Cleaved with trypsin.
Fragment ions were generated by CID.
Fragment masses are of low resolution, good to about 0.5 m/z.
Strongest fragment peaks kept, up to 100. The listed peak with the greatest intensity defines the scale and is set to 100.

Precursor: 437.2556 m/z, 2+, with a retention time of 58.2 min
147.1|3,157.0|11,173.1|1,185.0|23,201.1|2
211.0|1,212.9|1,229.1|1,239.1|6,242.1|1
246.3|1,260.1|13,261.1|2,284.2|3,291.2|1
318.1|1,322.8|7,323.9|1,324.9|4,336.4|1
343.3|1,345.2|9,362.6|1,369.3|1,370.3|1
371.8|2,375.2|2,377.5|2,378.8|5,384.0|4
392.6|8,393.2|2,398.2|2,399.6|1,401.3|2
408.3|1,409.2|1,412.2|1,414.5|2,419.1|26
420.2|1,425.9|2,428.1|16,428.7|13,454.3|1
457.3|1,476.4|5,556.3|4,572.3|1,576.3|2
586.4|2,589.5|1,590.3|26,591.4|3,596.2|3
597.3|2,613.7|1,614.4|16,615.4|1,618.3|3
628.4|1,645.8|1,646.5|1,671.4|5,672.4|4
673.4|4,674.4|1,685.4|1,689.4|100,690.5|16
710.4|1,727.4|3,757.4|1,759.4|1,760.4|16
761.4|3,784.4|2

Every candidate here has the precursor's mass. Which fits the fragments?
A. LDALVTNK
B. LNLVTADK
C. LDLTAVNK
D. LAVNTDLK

Which one? D, LAVNTDLK.

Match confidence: almost certain
Peaks accounted for:
147.1: y_1
260.1: y_2
590.3: y_5
689.4: y_6
345.2: y_6^2
760.4: y_7
185.0: b_2
284.2: b_3
398.2: b_4
614.4: b_6
727.4: b_7
671.4: y_6-H2O
596.2: b_6-H2O
157.0: a_2
428.1: precursor-H2O^2
591.4: y_5 iso1
615.4: b_6 iso1
690.5: y_6 iso1
761.4: y_7 iso1